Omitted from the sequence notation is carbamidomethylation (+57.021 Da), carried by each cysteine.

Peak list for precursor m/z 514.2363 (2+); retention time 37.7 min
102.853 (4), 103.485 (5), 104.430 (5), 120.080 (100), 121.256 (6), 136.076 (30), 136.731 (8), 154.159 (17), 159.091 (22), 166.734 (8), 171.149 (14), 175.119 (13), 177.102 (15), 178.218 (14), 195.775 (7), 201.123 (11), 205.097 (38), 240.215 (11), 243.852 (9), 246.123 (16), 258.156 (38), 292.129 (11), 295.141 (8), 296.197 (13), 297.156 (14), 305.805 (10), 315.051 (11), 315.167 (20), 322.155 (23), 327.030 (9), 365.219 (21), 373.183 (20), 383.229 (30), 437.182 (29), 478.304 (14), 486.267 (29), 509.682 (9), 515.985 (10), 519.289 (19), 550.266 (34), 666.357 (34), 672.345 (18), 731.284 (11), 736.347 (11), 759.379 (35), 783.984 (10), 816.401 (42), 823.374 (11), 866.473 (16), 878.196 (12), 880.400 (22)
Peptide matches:
1. FGSWLDM(ox)R [0.99]
Mods: oxidation on M7
Mass error: -1.2 ppm
Matched intensity: 54%
Source protein: SprB (sprB, A1E5U5)
Residues: 743-750
Protein's organism: Flavobacterium johnsoniae
What each peak is: 175.119 -> y1+, 322.155 -> y2+, 437.182 -> y3+, 550.266 -> y4+, 736.347 -> y5+, 823.374 -> y6+, 880.400 -> y7+, 205.097 -> b2+, 292.129 -> b3+, 258.156 -> y2-CH4SO+, 373.183 -> y3-CH4SO+, 486.267 -> y4-CH4SO+, 672.345 -> y5-CH4SO+, 759.379 -> y6-CH4SO+, 816.401 -> y7-CH4SO+, 177.102 -> a2+, 120.080 -> immonium F, 159.091 -> immonium W

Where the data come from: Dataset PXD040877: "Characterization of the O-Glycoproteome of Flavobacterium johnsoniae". Species of origin: Flavobacterium johnsoniae UW101. Recorded for this sample: strain: UW101; extract: SDS-PAGE gel bands, trypsin digest. Protease used: trypsin. For these measurements the instrument was Orbitrap Fusion Lumos.